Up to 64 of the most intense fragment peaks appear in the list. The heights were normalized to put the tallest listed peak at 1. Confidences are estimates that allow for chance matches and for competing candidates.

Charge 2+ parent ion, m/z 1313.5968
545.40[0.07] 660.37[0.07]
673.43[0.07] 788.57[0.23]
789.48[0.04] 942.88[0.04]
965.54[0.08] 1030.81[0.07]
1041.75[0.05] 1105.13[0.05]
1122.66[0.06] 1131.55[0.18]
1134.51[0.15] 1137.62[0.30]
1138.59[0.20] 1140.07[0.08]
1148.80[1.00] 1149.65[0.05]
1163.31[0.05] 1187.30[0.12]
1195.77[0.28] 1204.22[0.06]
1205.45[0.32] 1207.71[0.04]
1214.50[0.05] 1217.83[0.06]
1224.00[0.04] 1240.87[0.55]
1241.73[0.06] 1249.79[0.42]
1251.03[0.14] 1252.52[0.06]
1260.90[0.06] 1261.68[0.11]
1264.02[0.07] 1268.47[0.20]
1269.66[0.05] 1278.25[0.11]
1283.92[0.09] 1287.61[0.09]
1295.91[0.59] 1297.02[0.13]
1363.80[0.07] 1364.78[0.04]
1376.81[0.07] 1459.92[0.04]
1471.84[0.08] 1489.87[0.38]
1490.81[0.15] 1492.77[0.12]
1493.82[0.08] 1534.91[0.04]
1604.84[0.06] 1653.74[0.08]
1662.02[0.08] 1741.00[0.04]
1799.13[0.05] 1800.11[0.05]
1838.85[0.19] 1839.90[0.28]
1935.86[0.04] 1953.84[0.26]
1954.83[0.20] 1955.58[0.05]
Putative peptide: VHKEC[Propionamide]C[Carbamidomethyl]HGDLLEC[Carbamidomethyl]ADDRADLAK, 70%; alternatively something else, 30%
Precursor neutral mass: 2625.179 Da
Annotated peaks: b19++ 1148.80; b21++ 1240.87; y13 1489.87; b20++ 1205.45; b9 1137.62; y20++ 1195.77; b16 1953.84; y7 788.57; b16 isotope 1954.83; b9 isotope 1138.59; b15 1838.85; y19++ 1131.55; y10 1134.51; y13 isotope 1490.81; b12 1492.77; b12 isotope 1493.82; y13-H2O 1471.84; b7 965.54; y15 1662.02; b11 1363.80; y12 1376.81; y6 673.43; y19-H2O++ 1122.66; y14 1604.84; b16-H2O 1935.86; y7 isotope 789.48; b11 isotope 1364.78

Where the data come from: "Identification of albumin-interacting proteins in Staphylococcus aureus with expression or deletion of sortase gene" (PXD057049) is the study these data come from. The analysed material came from Staphylococcus aureus. Conditions of this sample: genotype: srtA deletion; treatment: albumin bait; extract: albumin pull-down. enzyme=trypsin. Mass spectrometer LTQ Orbitrap Elite, fragmentation CID. MS2 resolution: low (0.5 m/z tolerance).